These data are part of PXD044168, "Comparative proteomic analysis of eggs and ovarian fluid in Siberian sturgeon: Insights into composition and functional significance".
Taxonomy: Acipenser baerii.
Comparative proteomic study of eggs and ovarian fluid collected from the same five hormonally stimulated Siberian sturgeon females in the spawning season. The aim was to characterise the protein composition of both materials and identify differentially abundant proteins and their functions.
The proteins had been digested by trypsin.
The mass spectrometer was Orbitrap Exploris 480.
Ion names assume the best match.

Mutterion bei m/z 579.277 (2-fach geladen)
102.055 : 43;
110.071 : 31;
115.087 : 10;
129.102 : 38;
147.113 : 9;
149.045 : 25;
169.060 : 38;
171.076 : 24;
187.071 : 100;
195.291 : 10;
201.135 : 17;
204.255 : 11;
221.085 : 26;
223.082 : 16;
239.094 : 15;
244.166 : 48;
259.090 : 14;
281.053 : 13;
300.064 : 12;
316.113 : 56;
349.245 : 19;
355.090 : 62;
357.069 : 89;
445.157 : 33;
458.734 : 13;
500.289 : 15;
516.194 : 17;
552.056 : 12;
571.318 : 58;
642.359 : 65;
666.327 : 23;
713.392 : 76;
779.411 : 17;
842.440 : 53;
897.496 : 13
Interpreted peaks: 147.11 is y1 +K, 244.17 is y2 +P, 500.29 is y4 +QQ, 571.32 is y5 +A, 642.36 is y6 +A, 713.39 is y7 +A, 842.44 is y8 +E, 187.07 is b2 +(+42.01)-SG, 316.11 is b3 +E, 445.16 is b4 +E, 516.19 is b5 +A, 129.10 is y1-H2O, 169.06 is b2-H2O, 102.06 is a1
Ranking:
1. (+42.01)-SGEEAAAQQPK	almost certain
Mods: acetylation on the N-terminus
Formula: C47H76N14O20
Monoisotopic mass: 1156.5360 Da
Matched intensity: 58%
Bond coverage: 8 of 10
Order not shown by the fragments: S1-G2